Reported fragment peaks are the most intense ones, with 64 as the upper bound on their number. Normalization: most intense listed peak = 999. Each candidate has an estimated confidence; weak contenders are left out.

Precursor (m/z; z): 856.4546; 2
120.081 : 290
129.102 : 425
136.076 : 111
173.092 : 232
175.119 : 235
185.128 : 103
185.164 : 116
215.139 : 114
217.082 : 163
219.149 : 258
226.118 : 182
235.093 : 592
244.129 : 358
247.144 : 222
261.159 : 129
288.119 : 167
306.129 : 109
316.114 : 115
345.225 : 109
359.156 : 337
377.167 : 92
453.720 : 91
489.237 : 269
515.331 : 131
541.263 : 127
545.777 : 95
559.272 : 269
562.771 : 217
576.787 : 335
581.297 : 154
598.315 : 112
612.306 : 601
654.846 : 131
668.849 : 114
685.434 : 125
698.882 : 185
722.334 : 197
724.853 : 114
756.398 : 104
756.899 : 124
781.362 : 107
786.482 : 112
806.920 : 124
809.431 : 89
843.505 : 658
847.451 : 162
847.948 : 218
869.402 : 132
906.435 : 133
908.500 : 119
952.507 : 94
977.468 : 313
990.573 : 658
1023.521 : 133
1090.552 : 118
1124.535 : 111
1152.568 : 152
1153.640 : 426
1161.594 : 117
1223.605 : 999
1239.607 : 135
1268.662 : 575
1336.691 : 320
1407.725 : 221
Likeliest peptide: VTDKDYFGTGLGIAVR
Match confidence: confident
Formula: C77H122N20O24
Backbone bonds with an ion: 12 of 15
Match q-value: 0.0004
Neutral mass: 1710.895 Da
Order taken from the database: G10-L11, G12-I13, A14-V15
Marked peaks: 843.505 [y9], 990.573 [y10], 1268.662 [y12], 1153.640 [y11], 359.156 [internal-DKD], 120.081 [F immonium], 559.272 [b5], 175.119 [y1], 847.948 [prec-NH3(2+)], 722.334 [b6], 698.882 [y13(2+)], 847.451 [prec-H2O(2+)], 869.402 [b7], 515.331 [y5], 541.263 [b5-H2O], 685.434 [y7], 756.899 [y14(2+) isotope], 806.920 [y15(2+)], 786.482 [y8], 136.076 [Y immonium], 345.225 [y3], 756.398 [y14(2+)]
Another precursor seems to contribute: VFPIHQSVDEAIAATD [z=2] - 235.093 [y2], 247.144 [b2], 306.129 [y3], 377.167 [y4], 809.431 [b7], 908.500 [b8], 1023.521 [b9], 1152.568 [b10], 1223.605 [b11], 1336.691 [b12], 1407.725 [b13]

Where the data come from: Enzyme used for proteolysis: trypsin. Spectra were recorded on Orbitrap Exploris 480 using HCD fragmentation.